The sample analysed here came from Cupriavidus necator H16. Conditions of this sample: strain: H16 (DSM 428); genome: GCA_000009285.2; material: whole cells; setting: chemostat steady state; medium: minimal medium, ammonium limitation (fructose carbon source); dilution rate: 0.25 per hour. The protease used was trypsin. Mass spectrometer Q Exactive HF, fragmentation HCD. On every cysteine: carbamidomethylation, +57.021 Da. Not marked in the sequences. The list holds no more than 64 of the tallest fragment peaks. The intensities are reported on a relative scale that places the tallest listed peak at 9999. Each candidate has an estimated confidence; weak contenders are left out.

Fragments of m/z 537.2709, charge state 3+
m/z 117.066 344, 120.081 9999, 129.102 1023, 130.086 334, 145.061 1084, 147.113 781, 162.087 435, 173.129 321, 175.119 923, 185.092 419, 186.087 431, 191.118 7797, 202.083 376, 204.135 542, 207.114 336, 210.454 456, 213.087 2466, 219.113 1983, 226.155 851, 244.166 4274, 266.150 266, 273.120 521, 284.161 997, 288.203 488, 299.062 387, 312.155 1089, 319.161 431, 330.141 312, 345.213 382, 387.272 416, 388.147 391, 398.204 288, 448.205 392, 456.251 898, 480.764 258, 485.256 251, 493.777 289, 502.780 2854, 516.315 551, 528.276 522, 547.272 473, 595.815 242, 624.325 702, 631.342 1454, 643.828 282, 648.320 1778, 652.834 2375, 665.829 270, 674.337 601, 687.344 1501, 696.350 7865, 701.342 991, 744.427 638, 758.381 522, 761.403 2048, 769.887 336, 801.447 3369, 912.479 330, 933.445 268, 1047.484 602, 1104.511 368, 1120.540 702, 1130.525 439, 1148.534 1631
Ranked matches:
  AFSGGADIREFNTPK (secure, 99%)
Mods: none
Mass error: +0.8 ppm
Explained intensity: 61%
Order not fixed by the main ion series: A6-D7, I8-N12
Matched peaks:
m/z 147.113: y_1+
m/z 244.166: y_2+
m/z 345.213: y_3+
m/z 502.780: y_8++
m/z 595.815: y_10++
m/z 624.325: y_11++
m/z 652.834: y_12++
m/z 696.350: y_13++
m/z 769.887: y_14++
m/z 219.113: b_2+
m/z 129.102: y_1-H2O+
m/z 130.086: y_1-NH3+
m/z 226.155: y_2-H2O+
m/z 493.777: y_8-H2O++
m/z 643.828: y_12-H2O++
m/z 687.344: y_13-H2O++
m/z 191.118: a_2+
m/z 117.066: int(SG-CO)
m/z 145.061: int(SG)
m/z 186.087: int(GGA)
m/z 202.083: int(SGG)
m/z 273.120: int(SGGA)
m/z 120.081: imm(F)